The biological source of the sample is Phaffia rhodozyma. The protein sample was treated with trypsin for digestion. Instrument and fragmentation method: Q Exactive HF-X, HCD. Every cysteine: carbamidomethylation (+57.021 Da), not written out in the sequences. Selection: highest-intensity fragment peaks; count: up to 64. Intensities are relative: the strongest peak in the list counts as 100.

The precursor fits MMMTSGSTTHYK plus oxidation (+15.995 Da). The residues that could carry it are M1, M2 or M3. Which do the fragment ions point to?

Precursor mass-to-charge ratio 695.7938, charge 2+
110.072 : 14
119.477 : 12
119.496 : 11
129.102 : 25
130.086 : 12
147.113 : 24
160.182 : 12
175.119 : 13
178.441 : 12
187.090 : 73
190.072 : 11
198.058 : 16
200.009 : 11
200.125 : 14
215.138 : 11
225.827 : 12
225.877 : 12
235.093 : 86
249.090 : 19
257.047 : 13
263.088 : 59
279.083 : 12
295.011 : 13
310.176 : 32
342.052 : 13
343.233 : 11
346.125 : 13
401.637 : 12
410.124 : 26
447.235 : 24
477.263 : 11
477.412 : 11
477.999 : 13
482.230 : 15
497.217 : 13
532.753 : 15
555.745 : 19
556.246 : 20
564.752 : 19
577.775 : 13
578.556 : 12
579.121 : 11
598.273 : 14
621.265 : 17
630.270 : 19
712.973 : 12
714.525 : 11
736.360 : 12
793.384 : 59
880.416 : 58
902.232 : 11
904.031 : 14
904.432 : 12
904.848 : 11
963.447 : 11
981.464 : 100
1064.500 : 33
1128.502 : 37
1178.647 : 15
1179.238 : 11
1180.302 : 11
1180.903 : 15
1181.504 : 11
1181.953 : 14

The modification sits at M3, so the peptide is MMM[+15.9949]TSGSTTHYK. b2 at 263.088, y10 2+ at 564.752 and y10 at 1128.502 can be explained by M3 but not by M2. For b2 at 263.088, y10 2+ at 564.752 and y10 at 1128.502, M3 gives a match and placement on M1 gives none.

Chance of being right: 99%
Peak assignments: 110.072: imm(H), 129.102: y1-H2O, 130.086: y1-NH3, 147.113: y1, 235.093: a2, 249.090: M[+15.9949]T internal, 263.088: b2, 279.083: MM[+15.9949] internal, 310.176: y2, 346.125: b3-CH4SO, 410.124: b3, 447.235: y3, 482.230: y9-H2O 2+, 532.753: y10-CH4SO 2+, 555.745: y10-H2O 2+, 556.246: y10-H2O 2+ isotope, 564.752: y10 2+, 598.273: y11-CH4SO 2+, 621.265: y11-H2O 2+, 630.270: y11 2+, 736.360: y6, 793.384: y7, 880.416: y8, 963.447: y9-H2O, 981.464: y9, 1064.500: y10-CH4SO, 1128.502: y10